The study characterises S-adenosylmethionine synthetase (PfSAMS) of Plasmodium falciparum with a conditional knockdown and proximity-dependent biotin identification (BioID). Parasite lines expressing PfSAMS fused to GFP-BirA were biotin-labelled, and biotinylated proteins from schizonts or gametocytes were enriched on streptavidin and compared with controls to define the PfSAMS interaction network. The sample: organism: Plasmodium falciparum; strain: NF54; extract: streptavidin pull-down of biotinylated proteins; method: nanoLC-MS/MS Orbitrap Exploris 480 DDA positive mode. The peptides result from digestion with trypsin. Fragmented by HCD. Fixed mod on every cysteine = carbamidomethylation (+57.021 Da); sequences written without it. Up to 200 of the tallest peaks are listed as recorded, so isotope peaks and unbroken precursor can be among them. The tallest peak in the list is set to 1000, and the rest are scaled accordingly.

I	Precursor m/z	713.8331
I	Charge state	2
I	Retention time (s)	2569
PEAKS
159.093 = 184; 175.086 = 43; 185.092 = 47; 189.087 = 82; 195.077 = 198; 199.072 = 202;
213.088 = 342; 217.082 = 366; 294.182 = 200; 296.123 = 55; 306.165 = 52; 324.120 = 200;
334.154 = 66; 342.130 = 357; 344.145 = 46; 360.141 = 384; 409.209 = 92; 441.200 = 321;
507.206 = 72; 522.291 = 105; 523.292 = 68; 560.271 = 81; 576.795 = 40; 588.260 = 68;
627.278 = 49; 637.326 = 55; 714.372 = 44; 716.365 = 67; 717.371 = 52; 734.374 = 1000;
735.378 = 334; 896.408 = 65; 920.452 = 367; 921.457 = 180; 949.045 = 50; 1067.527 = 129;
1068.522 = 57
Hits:
#1 [Acetyl]-TSEFWPDLDFK (confident)
Formula: C68H91N13O21
Calculated mass: 1425.6452 Da
Precursor mass error: +4.5 ppm
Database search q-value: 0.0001
Neutral mass: 1425.652 Da
Residues the ladder does not order: T1-E3, F10-K11
Peak labels: Imm-W = 159.093, SE-CO internal = 189.087, SE-H2O internal = 199.072, b2-H2O = 213.088, SE internal = 217.082, y2 = 294.182, FW internal = 334.154, b3-H2O = 342.130, DLD internal = 344.145, b3 = 360.141, y3 = 409.209, PDLD internal = 441.200, b4 = 507.206, y4 = 522.291, y4 13C = 523.292, y5 = 637.326, y6-H2O = 716.365, y6-H2O 13C = 717.371, y6 = 734.374, y6 13C = 735.378, y7 = 920.452, y7 13C = 921.457, y8 = 1067.527, y8 13C = 1068.522